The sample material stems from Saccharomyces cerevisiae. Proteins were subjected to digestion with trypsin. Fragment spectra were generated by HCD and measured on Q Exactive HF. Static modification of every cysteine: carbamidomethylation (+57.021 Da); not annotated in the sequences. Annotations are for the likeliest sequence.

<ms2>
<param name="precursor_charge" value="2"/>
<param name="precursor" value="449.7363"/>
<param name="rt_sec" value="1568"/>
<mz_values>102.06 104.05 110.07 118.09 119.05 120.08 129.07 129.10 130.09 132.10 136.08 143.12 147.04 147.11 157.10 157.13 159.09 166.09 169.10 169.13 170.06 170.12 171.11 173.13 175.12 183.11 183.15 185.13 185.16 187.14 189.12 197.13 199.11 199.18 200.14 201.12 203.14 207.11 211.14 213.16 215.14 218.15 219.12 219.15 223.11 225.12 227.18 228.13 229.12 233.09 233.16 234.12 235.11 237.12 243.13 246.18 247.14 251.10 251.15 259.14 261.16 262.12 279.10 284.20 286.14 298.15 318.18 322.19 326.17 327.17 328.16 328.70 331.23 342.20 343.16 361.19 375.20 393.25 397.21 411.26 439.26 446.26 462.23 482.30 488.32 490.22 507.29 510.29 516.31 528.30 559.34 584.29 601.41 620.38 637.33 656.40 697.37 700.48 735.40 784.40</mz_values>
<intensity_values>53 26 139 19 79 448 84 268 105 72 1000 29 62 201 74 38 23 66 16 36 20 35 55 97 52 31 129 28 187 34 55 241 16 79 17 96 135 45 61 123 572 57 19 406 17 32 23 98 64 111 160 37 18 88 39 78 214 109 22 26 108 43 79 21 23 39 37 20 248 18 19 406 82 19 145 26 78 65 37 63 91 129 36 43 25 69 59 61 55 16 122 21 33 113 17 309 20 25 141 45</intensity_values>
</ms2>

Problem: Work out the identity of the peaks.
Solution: 147.11: y1 +K, 246.18: y2 +V, 393.25: y3 +F, 507.29: y4 +N, 620.38: y5 +L, 735.40: y6 +D, 279.10: b2 +YD, 129.10: y1-H2O, 130.09: y1-NH3, 251.10: a2, 343.16: int(DLN), 361.19: int(NFV), 375.20: int(LNF), 120.08: imm(F), 136.08: imm(Y)

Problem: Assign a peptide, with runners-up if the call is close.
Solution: YDLNFVK
Chance of being right: 99%

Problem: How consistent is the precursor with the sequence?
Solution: The mass error is -1.7 ppm, as the calculated m/z is 449.7371.